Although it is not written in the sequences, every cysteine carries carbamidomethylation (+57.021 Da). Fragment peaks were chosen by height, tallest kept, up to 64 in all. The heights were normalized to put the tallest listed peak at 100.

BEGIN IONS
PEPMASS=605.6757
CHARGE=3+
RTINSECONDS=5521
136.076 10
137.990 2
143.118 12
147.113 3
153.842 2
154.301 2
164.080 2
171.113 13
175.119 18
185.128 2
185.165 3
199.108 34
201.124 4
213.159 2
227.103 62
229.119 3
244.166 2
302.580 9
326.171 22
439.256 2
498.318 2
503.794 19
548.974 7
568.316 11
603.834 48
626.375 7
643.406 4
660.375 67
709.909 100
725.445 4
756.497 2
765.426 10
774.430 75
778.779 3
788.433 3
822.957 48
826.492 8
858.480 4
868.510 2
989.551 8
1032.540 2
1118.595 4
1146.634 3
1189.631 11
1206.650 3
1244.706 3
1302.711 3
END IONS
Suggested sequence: VAPEVIAEYTVQALRR, secure
Mods: none
Calculated mass: 1814.0050 Da
Mass error: +0.1 ppm
Order not fixed by the main ion series: Y9-V11, Q12-R15
Labelled peaks:
y1	175.12
y5	643.41
y8^2+	503.79
y9^2+	568.32
y10	1206.65
y10^2+	603.83
y11^2+	660.38
y12^2+	709.91
y13^2+	774.43
y14^2+	822.96
y14^3+	548.97
y15^2+	858.48
b2	171.11
y4-17	498.32
y5-17	626.38
y6-17	725.45
y7-17	826.49
y8-17	989.55
y9-17	1118.60
y10-17	1189.63
y11-17	1302.71
y13-18^2+	765.43
a2	143.12
int. IA	185.13
int. VI-28	185.17
int. PE-28	199.11
int. TV	201.12
int. VI	213.16
int. PE	227.10
int. EV	229.12
int. PEV	326.17
int. PEVI	439.26
imm Y	136.08

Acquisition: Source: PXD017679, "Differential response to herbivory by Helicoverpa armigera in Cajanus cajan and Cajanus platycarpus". Derived from Cajanus cajan. Recorded for this sample: material: leaf. Cleavage enzyme: trypsin. Spectra were acquired on Q Exactive HF.